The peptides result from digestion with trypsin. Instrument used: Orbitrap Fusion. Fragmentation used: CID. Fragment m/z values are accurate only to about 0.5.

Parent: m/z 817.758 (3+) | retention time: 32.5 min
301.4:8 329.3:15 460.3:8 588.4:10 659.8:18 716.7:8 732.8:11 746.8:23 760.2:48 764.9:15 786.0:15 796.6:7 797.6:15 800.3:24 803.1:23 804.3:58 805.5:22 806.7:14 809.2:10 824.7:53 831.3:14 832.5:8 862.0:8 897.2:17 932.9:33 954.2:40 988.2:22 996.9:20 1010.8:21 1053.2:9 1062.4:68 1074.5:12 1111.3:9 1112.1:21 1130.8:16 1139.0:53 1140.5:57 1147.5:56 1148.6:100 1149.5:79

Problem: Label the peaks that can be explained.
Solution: 831.3 y7+, 659.8 y9++ +K(+229.16)E, 716.7 y10++ +N, 760.2 y11++ +S, 824.7 y12++ +E, 932.9 y14++ +TD, 996.9 y15++ +Q, 1062.4 y16++ +M, 329.3 b1+ +(+229.16)-V, 460.3 b2+ +M, 588.4 b3+ +Q, 804.3 b5+ +TD, 746.8 b9++, 897.2 b12++ +ETA, 954.2 b13++ +N, 1010.8 b14++ +L, 1074.5 b15++ +Q, 1139.0 b16++ +E, 1053.2 y16-H2O++, 301.4 a1+, 805.5 b5+ isotope, 832.5 y7+ isotope

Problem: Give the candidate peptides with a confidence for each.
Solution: (+229.16)-VMQTDESNK(+229.16)ETANLQER
Posterior probability: 99%

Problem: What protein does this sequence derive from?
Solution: Biorientation of chromosomes in cell division protein 1-like 1 (BOD1L1, Q8NFC6), residues 2913 to 2929.

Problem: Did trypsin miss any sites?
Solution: Missed sites: 1, after K9.

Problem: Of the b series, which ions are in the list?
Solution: b1, b2, b3, b5, b9, b12, b13, b14, b15 and b16.

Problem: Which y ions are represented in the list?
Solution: y7, y9, y10, y11, y12, y14, y15 and y16.